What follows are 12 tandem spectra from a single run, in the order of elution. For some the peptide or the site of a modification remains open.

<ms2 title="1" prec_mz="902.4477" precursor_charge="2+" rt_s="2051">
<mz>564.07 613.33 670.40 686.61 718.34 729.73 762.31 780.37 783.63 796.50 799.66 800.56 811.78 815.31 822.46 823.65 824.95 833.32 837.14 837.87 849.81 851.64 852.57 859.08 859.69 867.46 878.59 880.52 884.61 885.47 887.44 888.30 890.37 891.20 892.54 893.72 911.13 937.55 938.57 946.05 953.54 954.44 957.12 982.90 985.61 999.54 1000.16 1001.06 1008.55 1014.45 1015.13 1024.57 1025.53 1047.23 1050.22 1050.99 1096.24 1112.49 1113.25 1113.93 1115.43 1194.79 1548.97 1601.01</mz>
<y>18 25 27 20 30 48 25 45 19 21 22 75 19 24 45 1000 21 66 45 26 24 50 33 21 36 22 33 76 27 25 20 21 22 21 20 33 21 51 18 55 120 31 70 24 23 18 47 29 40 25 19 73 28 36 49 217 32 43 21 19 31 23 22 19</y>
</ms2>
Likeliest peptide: TGPP[Oxidation]GPSGIAGP[Oxidation]P[Oxidation]GPP[Oxidation]GAAGK - low
Peaks accounted for: y7 (613.33) | y8 (670.40) | y11 (953.54) | y12 (1024.57) | y14 (1194.79) | y19^2+ (823.65) | b9 (780.37) | b10 (851.64) | b9-H2O (762.31) | b10-H2O (833.32) | b11-H2O (890.37) | a11 (880.52) | b10 iso1 (852.57) | y11 iso1 (954.44) | y12 iso1 (1025.53)

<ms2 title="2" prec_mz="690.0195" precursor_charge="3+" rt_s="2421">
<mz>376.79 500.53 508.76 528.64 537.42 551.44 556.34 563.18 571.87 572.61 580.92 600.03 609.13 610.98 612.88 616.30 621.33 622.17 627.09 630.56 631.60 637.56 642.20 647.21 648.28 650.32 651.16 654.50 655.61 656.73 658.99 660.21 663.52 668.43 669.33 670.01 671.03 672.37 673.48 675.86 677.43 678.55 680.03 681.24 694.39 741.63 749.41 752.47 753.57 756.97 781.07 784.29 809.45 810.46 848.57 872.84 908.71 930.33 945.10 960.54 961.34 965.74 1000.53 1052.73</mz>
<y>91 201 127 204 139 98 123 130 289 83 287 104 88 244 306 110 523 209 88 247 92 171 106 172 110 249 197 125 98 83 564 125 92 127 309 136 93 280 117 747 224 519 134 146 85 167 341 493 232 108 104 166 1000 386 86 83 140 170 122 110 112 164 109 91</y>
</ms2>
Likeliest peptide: [Carbamyl]-HGNRGEPGPAGSVGPVGAVGPR - low
Peaks accounted for: y6 (556.34) | y8 (752.47) | y9 (809.45) | y10 (908.71) | y12 (1052.73) | y14^2+ (610.98) | y18^2+ (781.07) | b6 (694.39) | b10^2+ (508.76) | b11^2+ (537.42) | b14^2+ (658.99) | b16^2+ (756.97) | b13-H2O^2+ (621.33) | b12^2+ or b19^3+ (580.92) | b13^2+ or y15-H2O^2+ (630.56) | y8 iso1 (753.57) | y9 iso1 (810.46)

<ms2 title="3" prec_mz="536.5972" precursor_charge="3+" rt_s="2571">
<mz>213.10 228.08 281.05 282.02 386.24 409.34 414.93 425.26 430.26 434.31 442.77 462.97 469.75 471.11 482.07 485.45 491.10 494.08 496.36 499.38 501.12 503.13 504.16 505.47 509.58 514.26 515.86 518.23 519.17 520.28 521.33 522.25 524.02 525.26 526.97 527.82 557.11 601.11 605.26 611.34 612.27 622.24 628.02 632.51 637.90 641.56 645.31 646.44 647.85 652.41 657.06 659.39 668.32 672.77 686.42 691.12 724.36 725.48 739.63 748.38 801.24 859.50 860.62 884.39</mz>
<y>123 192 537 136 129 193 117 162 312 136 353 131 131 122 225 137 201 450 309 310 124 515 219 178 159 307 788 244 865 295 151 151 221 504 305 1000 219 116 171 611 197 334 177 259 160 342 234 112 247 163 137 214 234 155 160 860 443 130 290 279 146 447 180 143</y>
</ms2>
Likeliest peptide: LNVK[Carbamidomethyl]NEELDAM[Oxidation]MK - very low / LNVKNEE[Carbamidomethyl]LDAM[Oxidation]MK - very low / LNVKNEE[Carbamidomethyl]LDAMM[Oxidation]K - very low / LNVKNE[Carbamidomethyl]ELDAM[Oxidation]MK - very low
Peaks accounted for (best match): y3 (425.26) | y4 (496.36) | y5 (611.34) | y6 (724.36) | y10^2+ (641.56) | y11^2+ (691.12) | b2 (228.08) | b7 (884.39) | b7^2+ (442.77) | b8^2+ (499.38) | b9^2+ (557.11) | y5 iso1 (612.27) | y6 iso1 (725.48)

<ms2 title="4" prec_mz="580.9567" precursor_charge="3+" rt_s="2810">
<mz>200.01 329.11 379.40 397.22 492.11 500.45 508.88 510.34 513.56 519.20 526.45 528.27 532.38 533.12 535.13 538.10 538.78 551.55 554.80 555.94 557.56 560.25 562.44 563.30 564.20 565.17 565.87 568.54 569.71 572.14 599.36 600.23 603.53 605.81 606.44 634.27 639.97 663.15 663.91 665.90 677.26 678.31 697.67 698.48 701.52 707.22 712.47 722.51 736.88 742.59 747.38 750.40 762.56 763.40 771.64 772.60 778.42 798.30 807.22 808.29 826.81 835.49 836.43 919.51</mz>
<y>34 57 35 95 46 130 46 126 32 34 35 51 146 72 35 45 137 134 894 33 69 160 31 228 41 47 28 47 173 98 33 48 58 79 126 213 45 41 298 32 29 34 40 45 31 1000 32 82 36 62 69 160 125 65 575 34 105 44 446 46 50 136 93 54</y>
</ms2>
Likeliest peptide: AGAESDGQFQFTGIK[Carbamidomethyl]K - low
Peaks accounted for: y6 (750.40) | y10^2+ (605.81) | y12^2+ (707.22) | y13^2+ (771.64) | y14^2+ (807.22) | y15^2+ (835.49) | b3 (200.01) | b4 (329.11) | b11^2+ (569.71) | y13-H2O^2+ (762.56) | a7 (560.25)

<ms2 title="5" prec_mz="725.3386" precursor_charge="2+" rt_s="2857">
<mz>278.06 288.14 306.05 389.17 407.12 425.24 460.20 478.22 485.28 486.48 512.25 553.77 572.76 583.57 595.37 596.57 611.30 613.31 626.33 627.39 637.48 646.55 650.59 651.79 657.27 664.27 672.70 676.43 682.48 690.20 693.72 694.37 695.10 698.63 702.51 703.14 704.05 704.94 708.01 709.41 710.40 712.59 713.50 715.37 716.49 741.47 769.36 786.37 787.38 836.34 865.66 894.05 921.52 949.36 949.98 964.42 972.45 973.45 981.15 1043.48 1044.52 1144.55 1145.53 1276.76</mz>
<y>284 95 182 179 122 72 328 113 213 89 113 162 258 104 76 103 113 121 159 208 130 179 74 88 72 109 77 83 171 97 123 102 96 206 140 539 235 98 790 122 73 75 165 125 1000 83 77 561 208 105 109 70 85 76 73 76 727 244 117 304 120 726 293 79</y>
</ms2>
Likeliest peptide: [Carbamidomethyl]-TFTAWC[Carbamidomethyl]NSHLR - moderate
Peaks accounted for: y3 (425.24) | y4 (512.25) | y5 (626.33) | y6 (786.37) | y7 (972.45) | y8 (1043.48) | y9 (1144.55) | y10^2+ (646.55) | b2 (306.05) | b3 (407.12) | b4 (478.22) | b5 (664.27) | y6-NH3 (769.36) | b3-H2O (389.17) | b4-H2O (460.20) | a2 (278.06) | b2-H2O or y2 (288.14) | y9^2+ or b9-H2O^2+ (572.76) | precursor-H2O^2+ (716.49) | y6 iso1 (787.38) | y7 iso1 (973.45) | y8 iso1 (1044.52) | y9 iso1 (1145.53)

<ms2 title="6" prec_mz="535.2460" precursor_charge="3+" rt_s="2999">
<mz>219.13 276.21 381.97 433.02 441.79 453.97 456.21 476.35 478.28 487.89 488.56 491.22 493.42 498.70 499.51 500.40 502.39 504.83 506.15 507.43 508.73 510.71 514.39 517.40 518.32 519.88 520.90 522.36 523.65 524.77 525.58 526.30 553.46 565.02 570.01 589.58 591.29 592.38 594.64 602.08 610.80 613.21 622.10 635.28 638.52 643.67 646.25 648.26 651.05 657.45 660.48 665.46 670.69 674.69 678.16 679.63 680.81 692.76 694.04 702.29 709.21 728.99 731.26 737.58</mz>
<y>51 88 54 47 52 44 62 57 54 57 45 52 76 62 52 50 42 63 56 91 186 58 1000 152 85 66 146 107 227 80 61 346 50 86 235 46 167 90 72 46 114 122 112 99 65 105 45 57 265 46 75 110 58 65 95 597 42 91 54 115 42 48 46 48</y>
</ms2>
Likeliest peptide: M[Oxidation]VDSLQTSLDAETR, carrying a sodium ion in place of a proton (+21.982 Da) at an undetermined site - low
Peaks accounted for: y2 (276.21) | y4 (476.35) | y5 (591.29) | y11^2+ (610.80) | y12^2+ (679.63) | b9^2+ (507.43) | b10^2+ (565.02) | a2 (219.13)

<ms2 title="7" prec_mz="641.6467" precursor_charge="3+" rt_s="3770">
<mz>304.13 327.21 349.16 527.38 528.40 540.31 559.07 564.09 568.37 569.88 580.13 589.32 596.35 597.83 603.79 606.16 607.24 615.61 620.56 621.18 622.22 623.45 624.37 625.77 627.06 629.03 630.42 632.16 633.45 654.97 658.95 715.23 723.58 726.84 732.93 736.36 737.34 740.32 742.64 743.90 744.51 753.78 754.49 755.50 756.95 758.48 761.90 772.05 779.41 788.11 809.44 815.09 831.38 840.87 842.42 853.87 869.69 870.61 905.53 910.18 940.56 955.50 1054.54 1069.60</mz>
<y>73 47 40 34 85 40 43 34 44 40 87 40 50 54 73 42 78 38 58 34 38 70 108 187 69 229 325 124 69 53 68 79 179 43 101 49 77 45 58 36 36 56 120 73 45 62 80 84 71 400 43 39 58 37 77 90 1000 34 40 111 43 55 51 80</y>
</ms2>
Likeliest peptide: NAYEESLEHLETFK[Carbamidomethyl]R - very low / NAYEESLEH[Carbamidomethyl]LETFKR - very low / NAYEESLEHLE[Carbamidomethyl]TFKR - very low / NAYEESLE[Carbamidomethyl]HLETFKR - very low
Peaks accounted for (best match): y5 (737.34) | y11^2+ (723.58) | y12^2+ (788.11) | y13^2+ (869.69) | y13^3+ (580.13) | b3 (349.16) | b5 (607.24) | b9-H2O^2+ (528.40)

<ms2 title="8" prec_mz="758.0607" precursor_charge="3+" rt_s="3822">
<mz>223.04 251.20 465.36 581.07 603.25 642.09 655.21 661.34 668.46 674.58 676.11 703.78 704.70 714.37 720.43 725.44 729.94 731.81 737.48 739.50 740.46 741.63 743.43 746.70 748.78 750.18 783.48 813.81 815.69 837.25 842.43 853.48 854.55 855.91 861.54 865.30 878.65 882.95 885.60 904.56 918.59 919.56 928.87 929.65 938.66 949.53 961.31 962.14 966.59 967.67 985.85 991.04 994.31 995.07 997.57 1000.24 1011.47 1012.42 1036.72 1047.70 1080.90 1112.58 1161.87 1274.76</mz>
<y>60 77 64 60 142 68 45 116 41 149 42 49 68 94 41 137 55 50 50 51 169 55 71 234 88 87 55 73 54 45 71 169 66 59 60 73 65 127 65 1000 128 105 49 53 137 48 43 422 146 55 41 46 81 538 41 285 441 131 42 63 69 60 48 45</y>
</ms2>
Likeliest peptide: VKLE[Carbamidomethyl]QQVDDLEGSLEQEKK - very low / [Carbamidomethyl]-VKLEQQVDDLEGSLEQEKK - very low / VK[Carbamidomethyl]LEQQVDDLEGSLEQEKK - very low
Peaks accounted for (best match): y5 (661.34) | y7 (861.54) | y8 (918.59) | y9 (1047.70) | y10^2+ (581.07) | y16^2+ (966.59) | y18^3+ (725.44) | b6 (783.48) | b8 (997.57) | b9 (1112.58) | b13^2+ (750.18)

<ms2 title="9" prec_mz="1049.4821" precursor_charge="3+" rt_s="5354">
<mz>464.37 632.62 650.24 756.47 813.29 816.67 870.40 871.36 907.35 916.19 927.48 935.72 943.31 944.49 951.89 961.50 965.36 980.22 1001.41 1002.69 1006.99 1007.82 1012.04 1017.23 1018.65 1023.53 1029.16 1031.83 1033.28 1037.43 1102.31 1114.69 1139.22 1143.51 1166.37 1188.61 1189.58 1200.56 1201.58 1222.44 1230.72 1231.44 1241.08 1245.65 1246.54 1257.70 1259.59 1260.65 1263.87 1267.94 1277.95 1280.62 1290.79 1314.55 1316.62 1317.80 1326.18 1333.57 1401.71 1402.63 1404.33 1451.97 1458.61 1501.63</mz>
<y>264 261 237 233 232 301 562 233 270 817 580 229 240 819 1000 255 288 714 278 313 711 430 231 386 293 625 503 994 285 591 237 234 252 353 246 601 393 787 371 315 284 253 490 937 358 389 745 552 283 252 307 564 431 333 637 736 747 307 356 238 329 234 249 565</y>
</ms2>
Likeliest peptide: no peptide assigned

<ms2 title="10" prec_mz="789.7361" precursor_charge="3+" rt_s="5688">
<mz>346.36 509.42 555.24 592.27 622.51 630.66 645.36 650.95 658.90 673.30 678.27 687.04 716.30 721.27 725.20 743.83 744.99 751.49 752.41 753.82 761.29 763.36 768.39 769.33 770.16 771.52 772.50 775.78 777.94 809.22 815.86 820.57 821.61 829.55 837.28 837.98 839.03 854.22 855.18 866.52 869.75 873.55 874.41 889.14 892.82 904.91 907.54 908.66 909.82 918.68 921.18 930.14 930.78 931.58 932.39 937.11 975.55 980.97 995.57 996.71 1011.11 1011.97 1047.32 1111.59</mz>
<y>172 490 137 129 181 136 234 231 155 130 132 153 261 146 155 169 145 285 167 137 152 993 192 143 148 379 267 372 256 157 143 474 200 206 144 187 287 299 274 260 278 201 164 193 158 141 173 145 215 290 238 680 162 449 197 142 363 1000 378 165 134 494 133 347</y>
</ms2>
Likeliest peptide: SVTKLEK[Carbamyl]SIDDLEDELYAQK - moderate / [Carbamyl]-SVTKLEKSIDDLEDELYAQK - very low
Peaks accounted for (best match): y3 (346.36) | y4 (509.42) | y5 (622.51) | y6 (751.49) | y7 (866.52) | y8 (995.57) | y13^2+ (770.16) | b7 (829.55) | b11^2+ (630.66) | b12^2+ (687.04) | b14^2+ (809.22) | b15^2+ (873.55) | b16^2+ (930.14) | b17^2+ (1011.97) | b18^2+ (1047.32) | y6 iso1 (752.41) | y8 iso1 (996.71)

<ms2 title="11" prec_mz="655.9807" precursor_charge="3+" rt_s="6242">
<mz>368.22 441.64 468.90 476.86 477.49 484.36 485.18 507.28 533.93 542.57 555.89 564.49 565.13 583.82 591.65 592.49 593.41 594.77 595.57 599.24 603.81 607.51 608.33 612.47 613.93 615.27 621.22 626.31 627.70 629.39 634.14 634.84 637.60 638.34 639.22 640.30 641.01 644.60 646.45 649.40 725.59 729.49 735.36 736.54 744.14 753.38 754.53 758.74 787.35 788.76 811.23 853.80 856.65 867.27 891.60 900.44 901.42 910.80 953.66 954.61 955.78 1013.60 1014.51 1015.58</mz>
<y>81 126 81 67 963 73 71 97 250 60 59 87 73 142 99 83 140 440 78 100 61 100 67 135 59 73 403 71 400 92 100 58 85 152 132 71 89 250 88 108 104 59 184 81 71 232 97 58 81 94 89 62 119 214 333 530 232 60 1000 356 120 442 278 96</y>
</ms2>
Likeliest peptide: M[Oxidation]MDFE[Dehydrated]TFLPMLQHISK - very low / M[Oxidation]MD[Dehydrated]FETFLPMLQHISK - very low / MM[Oxidation]DFE[Dehydrated]TFLPMLQHISK - very low / M[Oxidation]MDFET[Dehydrated]FLPMLQHISK - very low
Peaks accounted for (best match): y4 (484.36) | y5 (612.47) | y6 (725.59) | y7 (856.65) | y8 (953.66) | y8^2+ (477.49) | y9^2+ (533.93) | y10^2+ (607.51) | y13^2+ (787.35) | b6 (753.38) | b7 (900.44) | b8 (1013.60) | b8^2+ (507.28) | b9^2+ (555.89) | b10^2+ (621.22) | b14^2+ (867.27) | b6-H2O (735.36) | b6-H2O iso1 (736.54) | b6 iso1 (754.53) | b7 iso1 (901.42) | y8 iso1 (954.61) | b8 iso1 (1014.51)

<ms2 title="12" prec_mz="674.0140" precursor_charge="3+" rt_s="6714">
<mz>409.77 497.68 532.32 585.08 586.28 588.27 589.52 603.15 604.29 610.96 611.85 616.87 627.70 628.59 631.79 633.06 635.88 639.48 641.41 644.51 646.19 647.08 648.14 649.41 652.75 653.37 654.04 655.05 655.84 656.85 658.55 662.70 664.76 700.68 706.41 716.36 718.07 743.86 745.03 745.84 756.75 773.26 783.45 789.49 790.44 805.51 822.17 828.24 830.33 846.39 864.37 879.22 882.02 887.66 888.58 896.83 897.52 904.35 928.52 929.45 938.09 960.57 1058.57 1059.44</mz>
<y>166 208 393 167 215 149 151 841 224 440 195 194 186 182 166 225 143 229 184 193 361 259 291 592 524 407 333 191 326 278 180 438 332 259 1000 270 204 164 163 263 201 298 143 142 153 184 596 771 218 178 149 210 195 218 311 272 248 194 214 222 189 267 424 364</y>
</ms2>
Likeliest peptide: NLTEEMAGLDETIAK[Carbamyl]LTK - low
Peaks accounted for: y4 (532.32) | y5 (603.15) | y6 (716.36) | y16^2+ (896.83) | b12^2+ (652.75) | b15^2+ (830.33) | y5-NH3 (586.28) | b8-H2O (828.24) | y15^2+ or b8 (846.39) | b17-H2O^2+ or y8-H2O (928.52) | y5 iso1 (604.29)

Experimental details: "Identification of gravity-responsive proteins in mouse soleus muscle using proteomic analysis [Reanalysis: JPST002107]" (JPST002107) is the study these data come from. Biological source: Mus musculus. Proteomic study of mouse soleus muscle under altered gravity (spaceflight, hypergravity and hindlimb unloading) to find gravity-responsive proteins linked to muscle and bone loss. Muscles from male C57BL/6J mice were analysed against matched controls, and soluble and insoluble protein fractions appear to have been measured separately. Recorded for this sample: strain: C57BL/6J; material: soleus muscle; treatment: hypergravity. The protease here was trypsin. Run on LTQ Orbitrap Elite. MS2 resolution: low (0.5 m/z tolerance).